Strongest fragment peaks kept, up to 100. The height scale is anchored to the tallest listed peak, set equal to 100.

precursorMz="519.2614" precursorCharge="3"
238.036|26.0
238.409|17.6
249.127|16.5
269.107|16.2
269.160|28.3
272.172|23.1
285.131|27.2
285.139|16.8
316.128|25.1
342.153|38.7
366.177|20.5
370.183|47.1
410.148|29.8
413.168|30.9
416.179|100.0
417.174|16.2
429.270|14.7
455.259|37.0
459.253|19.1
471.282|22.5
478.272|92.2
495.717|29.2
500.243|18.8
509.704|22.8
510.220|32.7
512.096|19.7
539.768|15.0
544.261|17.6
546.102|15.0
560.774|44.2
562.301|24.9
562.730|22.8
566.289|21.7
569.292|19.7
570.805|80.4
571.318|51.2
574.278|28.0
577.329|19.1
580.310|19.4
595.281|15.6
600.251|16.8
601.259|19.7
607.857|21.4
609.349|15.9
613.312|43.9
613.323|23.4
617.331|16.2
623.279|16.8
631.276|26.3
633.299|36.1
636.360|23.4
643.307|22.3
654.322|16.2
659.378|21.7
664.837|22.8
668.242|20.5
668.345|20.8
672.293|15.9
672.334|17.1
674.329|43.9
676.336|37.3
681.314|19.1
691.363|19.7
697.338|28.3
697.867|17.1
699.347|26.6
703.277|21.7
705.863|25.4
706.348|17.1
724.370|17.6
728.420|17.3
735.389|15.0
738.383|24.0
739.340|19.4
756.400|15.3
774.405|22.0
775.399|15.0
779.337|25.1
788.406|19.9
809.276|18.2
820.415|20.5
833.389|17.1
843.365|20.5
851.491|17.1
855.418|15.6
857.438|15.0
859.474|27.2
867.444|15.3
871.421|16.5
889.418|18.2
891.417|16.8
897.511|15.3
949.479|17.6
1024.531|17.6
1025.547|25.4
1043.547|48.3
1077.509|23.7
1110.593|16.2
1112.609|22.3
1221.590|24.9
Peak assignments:
478.272 y4
728.420 y6 +IH
857.438 y7 +E
1043.547 y9 +SV
570.805 y10^2 +P
285.131 b2 +FH
416.179 b3 +M
600.251 b5 +PS
539.768 b9^2
1025.547 y9-H2O
562.301 y10-NH3^2
681.314 b6-H2O
574.278 b10-H2O^2
316.128 int. MPS
Candidate: FHMPSVEIHSLMK - 95%
Elemental formula: C70H110N18O18S2; Precursor mass error: -4.1 ppm; Backbone bonds with an ion: 7 of 12; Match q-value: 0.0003; Measured neutral mass: 1554.762 Da

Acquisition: The sample material stems from Adineta vaga. Sample conditions: material: whole animal soluble protein extract. Enzymatic digestion was performed using trypsin. Note that the instrument was timsTOF Pro.